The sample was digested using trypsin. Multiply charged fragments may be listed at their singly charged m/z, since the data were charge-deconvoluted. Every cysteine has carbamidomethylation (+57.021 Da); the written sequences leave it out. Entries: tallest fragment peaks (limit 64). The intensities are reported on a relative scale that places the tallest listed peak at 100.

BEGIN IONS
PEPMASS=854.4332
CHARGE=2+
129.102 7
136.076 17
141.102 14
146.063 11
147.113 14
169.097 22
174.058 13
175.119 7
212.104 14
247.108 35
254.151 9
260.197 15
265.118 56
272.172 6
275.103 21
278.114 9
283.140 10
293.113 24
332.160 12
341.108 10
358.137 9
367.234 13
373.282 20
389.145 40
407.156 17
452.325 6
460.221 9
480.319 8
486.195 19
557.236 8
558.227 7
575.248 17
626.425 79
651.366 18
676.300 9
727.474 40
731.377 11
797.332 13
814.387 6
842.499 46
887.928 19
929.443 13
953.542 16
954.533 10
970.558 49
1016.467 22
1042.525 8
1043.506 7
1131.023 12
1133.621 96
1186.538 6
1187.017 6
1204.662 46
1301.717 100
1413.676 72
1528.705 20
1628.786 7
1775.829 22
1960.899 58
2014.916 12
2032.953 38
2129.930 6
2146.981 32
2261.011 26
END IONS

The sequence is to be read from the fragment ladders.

The precursor at m/z 854.4332 with charge 2+ has a neutral mass of 1706.852 Da.

y ladder, starting at 19.018 for water plus a proton, read from the C-terminus:
y1 147.113: +128.095 = K
y2 260.197: +113.084 = L/I
y3 373.282: +113.085 = L/I
y(n) 626.425: +253.143 = a gap that could be P + R
y(n) 727.474: +101.049 = T
y(n) 842.499: +115.025 = D
y(n) 970.558: +128.059 = Q
y(n) 1133.621: +163.063 = Y
y(n) 1204.662: +71.041 = A
y(n) 1301.717: +97.055 = P
Gap from the last y ion to MH+: 406.14 = residues not identified by this step

b series read N-terminus first; origin at a proton (1.007):
b2 293.113: +292.106 = a gap that could be E + Y
b3 407.156: +114.043 = N
b5 575.248: +168.092 = a gap that could be A + P

Partial sequence: [292.106 Da]NPAYQDT[253.143 Da]LLK. Any L could be I.

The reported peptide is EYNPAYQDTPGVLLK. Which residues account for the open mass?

292.106 Da is EY, whose residues add up to 292.106.
253.143 Da is PGV, whose residues add up to 253.143.
Calculated mass 1706.852 Da; observed 1706.852 Da.

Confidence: very high, 99%
Assigned peaks: 129.102 y1-H2O, 136.076 imm Y, 141.102 int. PA-CO, 147.113 y1, 169.097 int. PA, 212.104 int. NP, 254.151 int. PGV, 260.197 y2, 265.118 a2, 275.103 b2-H2O, 278.114 int. YN, 283.140 int. NPA, 293.113 b2, 332.160 int. PAY, 367.234 int. PGVL, 373.282 y3, 389.145 b3-H2O, 407.156 b3, 460.221 int. PAYQ, 480.319 int. PGVLL, 486.195 b4-H2O, 557.236 b5-H2O, 575.248 b5, 626.425 y6, 651.366 y12++, 676.300 int. PAYQDT, 727.474 y7, 842.499 y8, 970.558 y9, 1133.621 y10, 1204.662 y11, 1301.717 y12